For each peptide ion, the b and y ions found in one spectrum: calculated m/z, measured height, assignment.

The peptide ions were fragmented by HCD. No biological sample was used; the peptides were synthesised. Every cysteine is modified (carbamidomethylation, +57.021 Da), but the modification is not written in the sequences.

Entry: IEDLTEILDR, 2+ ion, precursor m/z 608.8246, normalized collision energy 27
```
175.1190/800 y1
243.1339/5600 b2
290.1459/800 y2
358.1609/5000 b3
373.7058/100 y6++
403.2299/1400 y3
471.2449/600 b4
516.3140/1700 y4
552.2826/100 y9++
572.2926/400 b5
645.3566/2900 y5
701.3352/400 b6
746.4043/6098 y6
814.4193/200 b7
859.4883/1899 y7
974.5153/9999 y8
1103.5579/2600 y9
```

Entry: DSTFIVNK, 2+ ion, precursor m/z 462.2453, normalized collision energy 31
```
147.1128/2900 y1
203.0663/2500 b2
261.1557/9999 y2
304.1139/500 b3
310.6920/400 y5++
360.2242/7099 y3
451.1823/300 b4
473.3082/7201 y4
564.2664/200 b5
620.3766/5600 y5
721.4243/3401 y6
808.4564/700 y7
```

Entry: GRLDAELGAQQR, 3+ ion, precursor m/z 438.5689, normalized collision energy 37
```
175.1190/1800 y1
214.1299/600 b2
216.1217/100 y3++
251.6402/100 y4++
303.1775/1300 y2
327.2139/200 b3
431.2361/2600 y3
442.2408/5800 b4
502.2732/2099 y4
513.2780/3701 b5
559.2947/9999 y5
642.3206/7402 b6
672.3787/1400 y6
755.4046/200 b7
812.4261/500 b8
```

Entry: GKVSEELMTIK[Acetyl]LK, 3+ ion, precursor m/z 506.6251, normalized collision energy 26
```
147.1128/600 y1
186.1237/1100 b2
260.1969/800 y2
272.1969/200 y4++
285.1921/400 b3
315.6583/500 b6++
322.7207/800 y5++
388.2409/1200 y6++
430.3024/3401 y3
437.7206/100 b8++
444.7830/100 y7++
488.2444/400 b9++
501.2667/700 b5
543.3865/3501 y4
630.3093/4399 b6
644.4341/9999 y5
743.3934/6498 b7
775.4746/4199 y6
874.4339/1200 b8
888.5587/300 y7
975.4816/500 b9
```

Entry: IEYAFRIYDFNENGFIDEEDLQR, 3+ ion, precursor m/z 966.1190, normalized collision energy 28
```
175.1190/900 y1
243.1339/2700 b2
303.1775/700 y2
406.1973/700 b3
416.2616/1400 y3
477.2344/300 b4
509.2460/300 y8++
531.2885/1200 y4
586.2928/300 b9++
660.3311/1800 y5
668.3124/100 y11++
716.8484/200 b11++
780.4039/900 b6
781.3698/600 b12++
789.3737/2700 y6
838.3912/200 b13++
866.9019/1899 b14++
893.4880/1200 b7
904.4007/9999 y7
940.4361/100 b15++
1017.4847/6899 y8
1056.5513/1700 b8
1137.0271/100 y18++
1164.5531/1600 y9
1171.5782/2400 b9
1210.5613/300 y19++
1221.5746/2400 y10
1246.0798/300 y20++
1318.6466/1500 b10
1327.6116/1200 y21++
1335.6176/1400 y11
1392.1328/200 y22++
1432.6896/1000 b11
1464.6602/400 y12
1561.7322/800 b12
1578.7030/200 y13
1675.7751/200 b13
1732.7965/400 b14
1879.8650/100 b15
```

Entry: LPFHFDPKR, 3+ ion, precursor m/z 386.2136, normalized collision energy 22
```
175.1190/400 y1
200.6370/9999 y3++
211.1441/200 b2
303.2139/600 y2
379.1870/200 b6++
400.2141/1400 y6++
400.2667/1200 y3
473.7483/1999 y7++
495.2714/200 b4
515.2936/300 y4
522.2747/7099 y8++
662.3621/700 y5
757.3668/2600 b6
799.4210/300 y6
```

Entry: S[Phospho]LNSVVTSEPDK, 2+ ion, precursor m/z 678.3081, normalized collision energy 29
```
147.1128/800 y1
281.0897/1000 b2
359.1925/4499 y3
395.1326/800 b3
482.1646/500 b4
488.2351/500 y4
575.2672/1800 y5
676.3148/4899 y6
775.3832/9999 y7
874.4517/3200 y8
961.4836/6298 y9
1075.5266/1999 y10
```

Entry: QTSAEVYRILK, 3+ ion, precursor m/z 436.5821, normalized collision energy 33
```
147.1128/8598 y1
230.1135/600 b2
260.1969/2199 y2
265.1947/300 y4++
346.7263/1400 y5++
373.2809/500 y3
396.2605/3798 y6++
460.7818/4399 y7++
496.3004/5200 y8++
529.3820/2400 y4
539.8164/5097 y9++
581.3168/1300 b10++
590.3402/700 y10++
692.4454/9999 y5
791.5138/7001 y6
920.5564/4499 y7
991.5935/1200 y8
1078.6255/300 y9
```

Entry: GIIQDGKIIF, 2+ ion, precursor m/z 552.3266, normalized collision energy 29
```
166.0863/7402 y1
171.1128/2099 b2
279.1703/1999 y2
284.1969/1600 b3
577.3708/1800 y5
692.3978/4699 y6
712.3988/2500 b7
820.4564/3100 y7
825.4828/9999 b8
933.5404/1600 y8
938.5670/2099 b9
```

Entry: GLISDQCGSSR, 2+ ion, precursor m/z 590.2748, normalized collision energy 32
```
171.1128/1200 b2
175.1190/200 y1
262.1510/200 y2
284.1969/500 b3
371.2289/200 b4
406.2045/800 y4
505.2220/500 y9++
566.2351/1600 y5
694.2937/2400 y6
809.3206/2400 y7
896.3527/9999 y8
1009.4367/1600 y9
```

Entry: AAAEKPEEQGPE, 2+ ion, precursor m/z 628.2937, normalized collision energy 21
```
143.0815/1500 b2
148.0604/500 y1
214.1186/1400 b3
245.1132/9701 y2
302.1347/8300 y3
343.1612/2900 b4
430.1932/1899 y4
471.2562/2199 b5
477.7300/600 b9++
554.7671/900 b11++
557.2566/5200 y10++
697.3515/1300 b7
785.3312/7597 y7
826.3941/2800 b8
913.4261/2700 y8
954.4527/9398 b9
1011.4742/9999 b10
1042.4688/1600 y9
1113.5059/2800 y10
```

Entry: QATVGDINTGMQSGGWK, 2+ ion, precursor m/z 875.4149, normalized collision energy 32
```
147.1128/1400 y1
200.1030/5200 b2
301.1506/3999 b3
333.1921/1400 y2
390.2136/1100 y3
447.2350/3401 y4
534.2671/5097 y5
572.2675/400 b6
662.3256/2600 y6
793.3661/2099 y7
850.3876/6699 y8
951.4353/5800 y9
1065.4781/9999 y10
1178.5623/5297 y11
1293.5892/2400 y12
1350.6107/9701 y13
1449.6791/2199 y14
1550.7268/1899 y15
```

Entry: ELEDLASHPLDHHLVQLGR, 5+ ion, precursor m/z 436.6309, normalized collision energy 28
```
173.1159/200 y3++
175.1190/1000 y1
232.1404/4599 y2
243.1339/900 b2
345.2245/4899 y3
411.7509/1899 y7++
428.9106/700 y11+++
448.2114/1800 b8++
473.2831/3000 y4
474.5969/1400 y12+++
480.2803/3000 y8++
487.2035/700 b4
503.6075/1700 y13+++
527.2866/4799 y14+++
537.7938/600 y9++
564.9813/800 y15+++
572.3515/2500 y5
594.3358/400 y10++
600.2875/900 b5
642.8622/9999 y11++
685.4355/2500 y6
711.3917/400 y12++
754.9077/300 y13++
758.3567/1000 b7
822.4944/1000 y7
959.5533/200 y8
```

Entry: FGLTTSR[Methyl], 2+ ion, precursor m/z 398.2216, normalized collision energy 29
```
189.1346/1400 y1
205.0972/3000 b2
276.1666/600 y2
318.1812/300 b3
377.2143/3200 y3
478.2620/9599 y4
591.3461/3999 y5
648.3675/9999 y6
```